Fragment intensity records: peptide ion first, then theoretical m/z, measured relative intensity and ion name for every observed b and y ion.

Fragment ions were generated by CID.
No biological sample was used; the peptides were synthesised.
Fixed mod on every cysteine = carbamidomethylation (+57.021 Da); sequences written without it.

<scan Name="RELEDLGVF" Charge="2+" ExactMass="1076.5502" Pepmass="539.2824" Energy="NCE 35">
<mz>166.086 265.155 286.151 322.156 322.176 399.235 407.209 435.260 456.743 528.278 550.287 643.305 679.330 756.389 792.414 813.410 912.479 921.456</mz>
<intensity>0.16 0.02 0.01 0.02 0.02 0.01 0.05 0.01 1.00 0.01 0.01 0.02 0.01 0.06 0.01 0.17 0.54 0.01</intensity>
<ion>"y1" "y2" "b2" "b5++" "y3" "b3" "b7++" "y4" "b8++" "b4" "y5" "b5" "y6" "b6" "y7" "b7" "b8" "y8"</ion>
</scan>

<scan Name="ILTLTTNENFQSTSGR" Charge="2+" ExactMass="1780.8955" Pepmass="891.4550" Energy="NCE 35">
<mz>319.172 328.223 420.220 441.307 507.252 513.236 542.355 570.257 620.781 635.311 643.403 671.305 727.847 757.445 778.371 782.379 834.913 886.488 896.422 1000.531 1025.465 1139.508 1147.599 1240.555 1275.658 1341.603 1362.690 1454.687 1463.738 1550.770 1555.735 1607.791</mz>
<intensity>0.23 0.13 0.22 0.07 0.94 0.02 0.09 0.02 0.02 0.69 0.08 0.16 0.30 0.13 0.58 0.48 0.09 0.01 0.21 0.13 0.58 0.73 0.26 1.00 0.41 0.94 0.07 0.13 0.08 0.06 0.08 0.02</intensity>
<ion>"y3" "b3" "y4" "b4" "y5" "y9++" "b5" "y10++" "y11++" "y6" "b6" "y12++" "y13++" "b7" "y14++" "y7" "y15++" "b8" "y8" "b9" "y9" "y10" "b10" "y11" "b11" "y12" "b12" "y13" "b13" "b14" "y14" "b15"</ion>
</scan>

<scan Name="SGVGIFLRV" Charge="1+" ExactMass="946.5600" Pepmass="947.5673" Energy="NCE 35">
<mz>274.187 301.151 387.271 414.235 534.340 561.303 647.424 674.387 704.445 803.514 830.488 860.535</mz>
<intensity>0.01 0.05 0.04 0.09 0.04 0.15 0.05 0.10 0.08 0.08 1.00 0.05</intensity>
<ion>"y2" "b4" "y3" "b5" "y4" "b6" "y5" "b7" "y6" "y7" "b8" "y8"</ion>
</scan>

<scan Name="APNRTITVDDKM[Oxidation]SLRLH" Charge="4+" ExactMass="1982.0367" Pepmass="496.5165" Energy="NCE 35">
<mz>142.425 156.077 169.097 180.120 209.131 213.135 220.124 269.161 270.648 283.140 300.841 313.193 327.190 339.183 377.526 377.714 386.710 404.551 410.548 425.262 427.248 439.241 444.231 450.758 453.563 481.926 482.573 484.762 508.271 520.268 538.346 540.289 542.275 565.785 567.642 572.302 605.656 606.323 609.996 615.319 625.378 638.007 653.373 665.843 679.840 722.385 723.356 754.421 772.413 853.489 900.508 907.981 968.516 1083.543 1130.562</mz>
<intensity>0.01 0.11 0.03 0.01 0.01 0.01 0.01 0.02 0.06 0.03 0.11 0.85 0.19 0.14 0.19 0.19 0.08 0.07 0.20 0.07 0.07 0.11 0.46 0.42 0.04 0.16 0.10 0.38 0.27 0.01 0.05 0.16 0.03 0.67 0.05 0.09 0.62 0.35 0.27 0.65 0.12 0.83 0.28 1.00 0.06 0.08 0.01 0.08 0.06 0.02 0.01 0.01 0.02 0.02 0.01</intensity>
<ion>"y3+++" "y1" "b2" "y4+++" "y5+++" "y3++" "b4++" "y2" "b5++" "b3" "y7+++" "y5++" "b6++" "y8+++" "y9+++" "b7++" "y6++" "b11+++" "y10+++" "y3" "b8++" "b4" "y11+++" "y7++" "b12+++" "y12+++" "b13+++" "b9++" "y8++" "b14+++" "y4" "b5" "b10++" "y9++" "y14+++" "b15+++" "y15+++" "b11++" "b16+++" "y10++" "y5" "y16+++" "b6" "y11++" "b12++" "y12++" "b13++" "b7" "y6" "b8" "y7" "y15++" "b9" "b10" "y9"</ion>
</scan>

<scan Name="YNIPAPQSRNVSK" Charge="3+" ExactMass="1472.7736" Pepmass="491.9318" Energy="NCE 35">
<mz>147.113 167.110 224.132 234.145 278.114 302.182 333.213 345.698 391.198 447.256 458.254 488.250 493.773 514.270 542.299 559.287 571.291 598.841 620.825 655.862 656.340 664.341 690.389 784.399 818.448 1196.675</mz>
<intensity>0.01 0.01 0.01 0.01 0.19 0.01 0.01 0.01 0.13 0.01 0.02 0.01 0.01 0.01 1.00 0.01 0.01 0.12 0.01 0.02 0.01 0.01 0.01 0.01 0.01 0.01</intensity>
<ion>"y1" "y3++" "y4++" "y2" "b2" "y5++" "y3" "y6++" "b3" "y4" "y8++" "b4" "y9++" "b9++" "y10++" "b5" "b10++" "y11++" "b11++" "y12++" "b6" "b12++" "y6" "b7" "y7" "y11"</ion>
</scan>

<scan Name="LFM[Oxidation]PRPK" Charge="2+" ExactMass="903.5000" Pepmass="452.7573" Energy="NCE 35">
<mz>147.113 244.166 249.163 261.160 322.681 331.178 379.705 396.215 400.267 408.195 497.319 505.248 644.355 661.349 758.402 791.423</mz>
<intensity>0.03 0.05 0.01 0.22 0.36 0.01 0.01 0.36 0.02 0.10 1.00 0.01 0.74 0.07 0.02 0.05</intensity>
<ion>"y1" "y2" "y4++" "b2" "y5++" "b5++" "b6++" "y6++" "y3" "b3" "y4" "b4" "y5" "b5" "b6" "y6"</ion>
</scan>

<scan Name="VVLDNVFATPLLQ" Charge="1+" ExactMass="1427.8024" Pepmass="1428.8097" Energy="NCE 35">
<mz>470.297 541.298 571.345 640.366 642.382 787.435 789.451 858.472 888.519 959.520 1002.562 1056.572 1117.589 1169.656 1230.673 1282.741</mz>
<intensity>0.12 0.03 0.17 0.04 0.05 0.08 0.12 0.10 0.02 0.80 0.04 0.01 0.02 0.29 0.04 1.00</intensity>
<ion>"y4" "b5" "y5" "b6" "y6" "b7" "y7" "b8" "y8" "b9" "y9" "b10" "y10" "b11" "y11" "b12"</ion>
</scan>

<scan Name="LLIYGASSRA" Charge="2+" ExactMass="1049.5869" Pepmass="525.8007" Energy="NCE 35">
<mz>227.175 246.132 246.156 333.188 340.259 356.175 412.717 420.220 469.259 481.277 491.257 503.323 548.279 560.344 631.381 711.342 718.413 805.445 824.426 937.510 961.547</mz>
<intensity>0.43 0.03 0.03 0.11 0.28 0.01 0.31 0.21 0.02 1.00 0.14 0.24 0.69 0.06 0.13 0.94 0.07 0.02 0.70 0.02 0.01</intensity>
<ion>"b2" "y5++" "y2" "y3" "b3" "y7++" "y8++" "y4" "y9++" "b9++" "y5" "b4" "y6" "b5" "b6" "y7" "b7" "b8" "y8" "y9" "b9"</ion>
</scan>

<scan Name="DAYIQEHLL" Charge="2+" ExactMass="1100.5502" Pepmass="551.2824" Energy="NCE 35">
<mz>187.071 245.186 320.177 350.135 376.719 382.245 429.193 458.250 463.219 485.735 493.769 511.287 591.277 639.346 720.320 752.430 857.379 915.493 970.463 986.531</mz>
<intensity>0.05 0.04 0.01 0.34 0.03 0.09 0.05 0.52 0.31 0.27 1.00 0.20 0.05 0.48 0.04 0.46 0.07 0.17 0.09 0.01</intensity>
<ion>"b2" "y2" "y5++" "b3" "y6++" "y3" "b7++" "y7++" "b4" "b8++" "y8++" "y4" "b5" "y5" "b6" "y6" "b7" "y7" "b8" "y8"</ion>
</scan>

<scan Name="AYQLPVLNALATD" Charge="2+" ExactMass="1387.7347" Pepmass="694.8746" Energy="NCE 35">
<mz>235.092 235.108 306.130 363.166 419.214 476.250 490.251 573.303 604.294 672.372 717.378 785.456 816.446 899.499 913.499 970.536 1026.583 1083.620 1154.642 1154.657 1255.704</mz>
<intensity>0.17 0.17 0.09 0.36 0.07 0.56 0.10 0.03 0.47 0.57 0.22 0.57 0.03 0.16 1.00 0.19 0.12 0.34 0.39 0.39 0.01</intensity>
<ion>"y2" "b2" "y3" "b3" "y4" "b4" "y5" "b5" "y6" "b6" "y7" "b7" "y8" "b8" "y9" "b9" "y10" "b10" "y11" "b11" "b12"</ion>
</scan>

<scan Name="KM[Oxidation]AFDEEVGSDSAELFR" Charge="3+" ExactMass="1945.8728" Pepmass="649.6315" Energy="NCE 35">
<mz>276.138 305.139 318.179 322.187 347.175 361.695 369.660 419.209 434.181 435.271 462.725 483.715 491.235 494.243 512.226 540.770 555.742 564.314 605.291 609.270 613.256 635.351 669.812 692.290 722.383 727.326 738.313 756.812 800.860 813.354 836.378 837.410 867.355 886.888 909.896 924.442 966.424 981.464 1023.445 1080.532 1110.477 1225.504 1383.573 1625.700</mz>
<intensity>0.02 0.01 0.01 0.50 0.04 0.02 0.01 0.02 0.17 0.33 0.10 0.38 0.29 0.08 0.26 0.23 0.32 0.69 0.04 0.11 0.70 0.41 0.05 0.51 0.49 0.01 0.08 0.50 0.04 1.00 0.03 0.37 0.68 0.70 0.14 0.23 0.55 0.62 0.08 0.03 0.02 0.01 0.01 0.01</intensity>
<ion>"b2" "b5++" "y5++" "y2" "b3" "y6++" "b6++" "y7++" "b7++" "y3" "y8++" "b8++" "y9++" "b4" "b9++" "y10++" "b10++" "y4" "y11++" "b5" "b11++" "y5" "y12++" "b13++" "y6" "y13++" "b6" "b14++" "y14++" "b15++" "y15++" "y7" "b7" "b16++" "y16++" "y8" "b8" "y9" "b9" "y10" "b10" "b11" "b13" "b15"</ion>
</scan>

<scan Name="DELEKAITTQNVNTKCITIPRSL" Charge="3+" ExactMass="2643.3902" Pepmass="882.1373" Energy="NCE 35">
<mz>245.077 293.190 308.153 358.161 375.235 400.213 400.255 472.288 480.271 487.203 501.261 544.318 565.290 585.372 594.842 615.298 622.312 651.864 671.846 686.336 686.420 701.398 758.419 779.391 799.420 799.504 822.448 872.972 900.467 923.454 923.496 959.534 979.996 980.038 1001.515 1015.557 1030.520 1079.604 1087.062 1087.629 1129.573 1135.589 1144.126 1188.677 1200.668 1213.639 1243.616 1302.720 1342.685 1401.788 1456.728 1515.831 1557.776 1643.890 1685.870 1744.937 1845.901 1845.985</mz>
<intensity>0.01 0.01 0.01 0.08 0.02 0.01 0.01 0.59 0.02 0.11 0.01 0.08 0.02 0.13 0.04 0.05 0.04 0.06 0.03 0.55 0.55 0.06 0.11 0.05 0.45 0.45 0.06 0.26 0.06 0.69 0.69 0.51 0.73 0.73 0.05 1.00 0.04 0.50 0.05 0.22 0.05 0.06 0.23 0.08 0.07 0.02 0.04 0.20 0.05 0.01 0.03 0.02 0.02 0.01 0.01 0.01 0.01 0.01</intensity>
<ion>"b2" "y5++" "b5++" "b3" "y3" "b7++" "y7++" "y4" "y8++" "b4" "b9++" "y9++" "b10++" "y5" "y10++" "b5" "b11++" "y11++" "b12++" "b6" "y6" "y12++" "y13++" "b14++" "b7" "y7" "y14++" "y15++" "b8" "b16++" "y16++" "y8" "b17++" "y17++" "b9" "y18++" "b18++" "y19++" "b19++" "y9" "b10" "b20++" "y20++" "y10" "y21++" "b21++" "b11" "y11" "b12" "y12" "b13" "y13" "b14" "y14" "b15" "y15" "b16" "y16"</ion>
</scan>

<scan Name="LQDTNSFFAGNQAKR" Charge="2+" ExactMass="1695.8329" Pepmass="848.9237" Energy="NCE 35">
<mz>242.150 303.214 357.177 374.251 446.243 458.225 502.310 519.778 563.294 572.267 616.353 620.315 659.299 670.839 673.374 728.352 744.411 792.382 806.368 891.480 953.436 1024.473 1038.548 1081.495 1125.580 1195.538 1239.623 1323.596 1340.671 1394.634 1455.698 1522.729</mz>
<intensity>0.02 0.06 0.06 0.08 0.01 0.05 0.10 0.02 0.06 0.04 0.14 0.08 0.07 0.63 0.86 0.81 0.89 0.19 0.12 1.00 0.05 0.06 0.56 0.01 0.50 0.03 0.24 0.09 0.13 0.04 0.30 0.08</intensity>
<ion>"b2" "y2" "b3" "y3" "y8++" "b4" "y4" "y9++" "y10++" "b5" "y5" "y11++" "b6" "y12++" "y6" "y13++" "y7" "y14++" "b7" "y8" "b8" "b9" "y9" "b10" "y10" "b11" "y11" "b12" "y12" "b13" "y13" "b14"</ion>
</scan>

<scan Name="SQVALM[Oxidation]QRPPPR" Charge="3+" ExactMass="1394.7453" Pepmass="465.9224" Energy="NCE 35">
<mz>136.589 175.119 185.116 216.098 233.642 272.172 311.693 315.166 369.224 375.722 386.203 449.240 499.287 505.782 514.271 541.300 562.798 590.835 622.378 646.323 654.864 750.437 774.381 930.483</mz>
<intensity>0.01 0.01 0.01 0.30 0.01 0.01 0.01 0.13 0.01 0.03 0.03 0.07 0.01 0.15 0.01 0.80 0.01 1.00 0.01 0.02 0.01 0.01 0.01 0.01</intensity>
<ion>"y2++" "y1" "y3++" "b2" "y4++" "y2" "y5++" "b3" "y3" "y6++" "b4" "y7++" "b5" "y8++" "b9++" "y9++" "b10++" "y10++" "y5" "b6" "y11++" "y6" "b7" "b8"</ion>
</scan>